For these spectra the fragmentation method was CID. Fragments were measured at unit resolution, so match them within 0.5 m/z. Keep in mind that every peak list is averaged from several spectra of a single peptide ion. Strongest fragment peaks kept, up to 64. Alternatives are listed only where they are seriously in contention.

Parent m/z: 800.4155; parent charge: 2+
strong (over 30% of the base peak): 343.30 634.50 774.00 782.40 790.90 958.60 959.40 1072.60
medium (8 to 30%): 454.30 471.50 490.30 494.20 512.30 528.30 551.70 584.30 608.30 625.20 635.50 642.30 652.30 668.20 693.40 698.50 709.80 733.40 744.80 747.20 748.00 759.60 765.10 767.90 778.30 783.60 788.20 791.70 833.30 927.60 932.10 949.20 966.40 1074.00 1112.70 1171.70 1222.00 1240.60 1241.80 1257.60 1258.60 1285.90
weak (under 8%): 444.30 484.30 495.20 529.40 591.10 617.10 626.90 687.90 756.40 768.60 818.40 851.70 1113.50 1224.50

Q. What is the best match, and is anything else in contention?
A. LSNNVNPQVYQPAR
Assignment confidence: 99%

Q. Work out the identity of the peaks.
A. 343.30 is y3; 454.30 is y4-NH3; 471.50 is y4; 528.30 is b5; 529.40 is b5 isotope; 634.50 is y5; 635.50 is y5 isotope; 642.30 is b6; 733.40 is y6; 958.60 is y8; 959.40 is y8 isotope; 966.40 is b9; 1072.60 is y9; 1112.70 is b10-NH3; 1113.50 is b10-NH3 isotope; 1171.70 is y10; 1240.60 is b11-NH3; 1257.60 is b11; 1258.60 is b11 isotope; 1285.90 is y11